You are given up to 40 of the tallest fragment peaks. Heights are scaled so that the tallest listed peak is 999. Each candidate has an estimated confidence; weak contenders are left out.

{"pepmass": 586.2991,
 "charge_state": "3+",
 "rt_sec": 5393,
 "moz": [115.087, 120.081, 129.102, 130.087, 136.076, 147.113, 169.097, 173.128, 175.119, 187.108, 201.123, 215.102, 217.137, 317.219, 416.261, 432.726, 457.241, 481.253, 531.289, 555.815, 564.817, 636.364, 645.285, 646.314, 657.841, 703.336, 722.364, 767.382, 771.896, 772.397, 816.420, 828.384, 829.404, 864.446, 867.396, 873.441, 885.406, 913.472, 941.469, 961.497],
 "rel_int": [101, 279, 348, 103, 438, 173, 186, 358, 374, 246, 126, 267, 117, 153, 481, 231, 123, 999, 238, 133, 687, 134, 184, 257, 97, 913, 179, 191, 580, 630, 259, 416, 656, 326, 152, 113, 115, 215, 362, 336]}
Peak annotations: y1 at 175.119, y3 at 416.261, y4 at 531.289, y5 at 703.336, y6 at 816.420, y10²⁺ at 657.841, y11²⁺ at 722.364, y12²⁺ at 771.896, y13²⁺ at 829.404, b2 at 215.102, b7 at 828.384, b8 at 941.469, a2 at 187.108, a8 at 913.472, y12²⁺ iso1 at 772.397
Proposed peptide: VDVERDNLID[Carbamidomethyl]DLQR
Conf.: 70%
Lower-ranked matches: none
Observed mass: 1755.875 Da

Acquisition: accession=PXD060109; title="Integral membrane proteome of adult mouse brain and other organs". Species of origin: Mus musculus. Sample details: genotype: wild type; material: bladder; extract: integral membrane fraction (carbonate-extracted); time: adult. The protease here was trypsin.